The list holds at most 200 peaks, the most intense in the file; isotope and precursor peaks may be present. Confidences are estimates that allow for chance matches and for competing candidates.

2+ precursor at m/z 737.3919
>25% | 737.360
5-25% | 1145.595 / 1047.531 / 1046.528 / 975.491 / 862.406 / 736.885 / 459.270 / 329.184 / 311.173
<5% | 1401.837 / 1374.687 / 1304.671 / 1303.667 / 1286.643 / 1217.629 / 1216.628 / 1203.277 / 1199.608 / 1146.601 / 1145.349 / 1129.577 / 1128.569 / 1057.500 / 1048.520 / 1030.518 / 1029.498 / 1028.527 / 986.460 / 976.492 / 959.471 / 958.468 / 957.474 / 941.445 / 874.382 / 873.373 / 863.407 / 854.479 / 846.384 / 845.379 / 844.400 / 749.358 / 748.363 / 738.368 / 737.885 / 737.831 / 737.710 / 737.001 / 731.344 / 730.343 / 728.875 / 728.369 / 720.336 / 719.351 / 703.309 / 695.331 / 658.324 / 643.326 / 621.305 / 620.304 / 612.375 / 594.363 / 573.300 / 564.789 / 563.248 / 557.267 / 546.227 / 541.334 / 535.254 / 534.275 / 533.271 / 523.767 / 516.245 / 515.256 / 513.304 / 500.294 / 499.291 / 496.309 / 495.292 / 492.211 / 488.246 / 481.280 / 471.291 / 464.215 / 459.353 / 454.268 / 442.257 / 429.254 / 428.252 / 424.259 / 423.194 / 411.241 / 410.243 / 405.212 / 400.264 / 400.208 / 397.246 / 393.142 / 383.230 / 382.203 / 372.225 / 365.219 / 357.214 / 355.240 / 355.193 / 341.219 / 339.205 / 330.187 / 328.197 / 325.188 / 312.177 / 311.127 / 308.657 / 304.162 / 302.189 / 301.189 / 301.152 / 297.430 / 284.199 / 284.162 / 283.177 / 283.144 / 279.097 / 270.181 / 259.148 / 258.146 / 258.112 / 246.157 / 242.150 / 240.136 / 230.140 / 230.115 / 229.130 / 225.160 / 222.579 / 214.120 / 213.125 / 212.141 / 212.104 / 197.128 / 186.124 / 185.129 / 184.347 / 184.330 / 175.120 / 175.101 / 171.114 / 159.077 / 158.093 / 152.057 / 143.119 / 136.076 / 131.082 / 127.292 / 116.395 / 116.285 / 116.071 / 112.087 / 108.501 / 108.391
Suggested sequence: VASAVALNQSQTER (99%)
Elemental formula: C60H104N20O23 | Precursor mass error: +7.4 ppm | Share of listed intensity explained: 46% | Bonds covered: 12 of 13 | Protein match: ATP synthase subunit delta (atpH, A0A8S0W6C7) | Protein's organism: Acididesulfobacillus acetoxydans | Precursor neutral mass: 1472.769 Da | Order not fixed by the main ion series: V1-A2
Fragment annotation: y9 1046.53, y7 862.41, y8 975.49, y9+i 1047.53, y10 1145.60, b4 329.18, b4-H2O 311.17, b3 258.15, y5 620.30, y7+i 863.41, b2 171.11, y1 175.12, y6 748.36, y8+i 976.49, y10+i 1146.60, y12 1303.67, a2 143.12, b3-H2O 240.14, b5 428.25, a4 301.19, y9-NH3 1029.50, y11 1216.63, b6 499.29, y12+i 1304.67, internal QT-H2O 212.10, y3 405.21, y7-NH3 845.38, b5-H2O 410.24, internal AS 159.08, y4 533.27, y8-NH3 958.47, internal QT 230.12, b6-H2O 481.28, b4+i 330.19, y11+i 1217.63, y5+i 621.31, y10-NH3 1128.57, y2 304.16, b4-H2O+i 312.18, internal AVA 242.15, b6+i 500.29, y10²⁺ 573.30, b3+i 259.15, b7 612.38, a6 471.29, y4-H2O 515.26, y9-H2O 1028.53, y7-NH3+i 846.38, immonium R-NH3 112.09, y8-H2O 957.47, y9²⁺ 523.77, y4+i 534.28, y4-NH3 516.25, b5+i 429.25, b9 854.48, y10-NH3²⁺ 564.79, b7-H2O 594.36, y12-NH3 1286.64, y1-NH3 158.09, y11-NH3 1199.61, internal AS-CO 131.08, y8²⁺ 488.25, y12-H2O²⁺ 643.33, internal AL 185.13, y10-NH3+i 1129.58, y7-H2O 844.40, y8-NH3+i 959.47, y7-NH3²⁺ 423.19, a4+i 302.19, internal VAL 284.20

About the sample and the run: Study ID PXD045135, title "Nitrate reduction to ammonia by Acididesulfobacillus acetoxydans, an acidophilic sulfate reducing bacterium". The sample analysed here came from Acididesulfobacillus acetoxydans. The sample: strain: DSM 29876; material: cells; medium: anoxic basal medium with glycerol and yeast extract; time: mid-exponential phase; treatment: nitrate as electron acceptor (20 mM nitrate). Proteolytic enzyme: trypsin. Fragmentation was carried out by HCD, with Orbitrap Exploris 480 as the instrument.